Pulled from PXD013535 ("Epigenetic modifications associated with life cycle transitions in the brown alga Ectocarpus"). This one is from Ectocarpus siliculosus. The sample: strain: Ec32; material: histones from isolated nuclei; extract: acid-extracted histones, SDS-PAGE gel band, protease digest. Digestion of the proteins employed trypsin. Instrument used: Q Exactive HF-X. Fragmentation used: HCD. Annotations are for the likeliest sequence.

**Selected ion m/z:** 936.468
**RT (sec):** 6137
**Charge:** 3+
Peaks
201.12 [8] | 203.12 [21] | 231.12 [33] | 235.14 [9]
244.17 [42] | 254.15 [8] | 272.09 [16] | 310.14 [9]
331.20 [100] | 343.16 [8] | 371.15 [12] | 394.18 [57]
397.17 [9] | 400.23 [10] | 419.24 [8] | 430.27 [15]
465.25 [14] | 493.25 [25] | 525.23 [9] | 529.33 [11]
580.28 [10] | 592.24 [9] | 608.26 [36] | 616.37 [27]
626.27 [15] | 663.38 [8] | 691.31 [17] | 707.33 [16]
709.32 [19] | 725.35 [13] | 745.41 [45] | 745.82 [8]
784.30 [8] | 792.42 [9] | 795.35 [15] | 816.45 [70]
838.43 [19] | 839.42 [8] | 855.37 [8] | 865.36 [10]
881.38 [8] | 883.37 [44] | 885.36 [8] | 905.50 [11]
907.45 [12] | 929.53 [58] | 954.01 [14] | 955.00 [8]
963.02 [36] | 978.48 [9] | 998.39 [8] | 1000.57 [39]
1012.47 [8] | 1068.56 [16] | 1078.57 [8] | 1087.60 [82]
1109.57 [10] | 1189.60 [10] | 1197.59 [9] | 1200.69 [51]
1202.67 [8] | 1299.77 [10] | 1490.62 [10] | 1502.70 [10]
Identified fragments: 244.17 = y2+, 331.20 = y3+, 430.27 = y4+, 529.33 = y5+, 616.37 = y6+, 745.41 = y7+, 816.45 = y8+, 929.53 = y9+, 1000.57 = y10+, 1087.60 = y11+, 1200.69 = y12+, 963.02 = y20++, 231.12 = b2+, 394.18 = b3+, 493.25 = b4+, 580.28 = b5+, 709.32 = b6+, 883.37 = b7+, 954.01 = y20-H2O++, 691.31 = b6-H2O+, 865.36 = b7-H2O+, 1490.62 = b14-H2O+, 203.12 = a2+, 465.25 = a4+, 855.37 = a7+, 201.12 = int(TV), 310.14 = int(PPD), 371.15 = int(PDSA), 397.17 = int(PPDS), 525.23 = int(PPDSAG)
Candidate sequences:
#1 MVYVSEC(+71.04)PPDSAGTVLSALAESVVSPK: very likely, 90%
Modifications: propionamide on C7 | Explained intensity: 71% | Bonds covered: 17 of 26 | Protein: Mitochondrial Processing Peptidase alpha subunit (MPP, D8LCU2) | Measured neutral mass: 2806.382 Da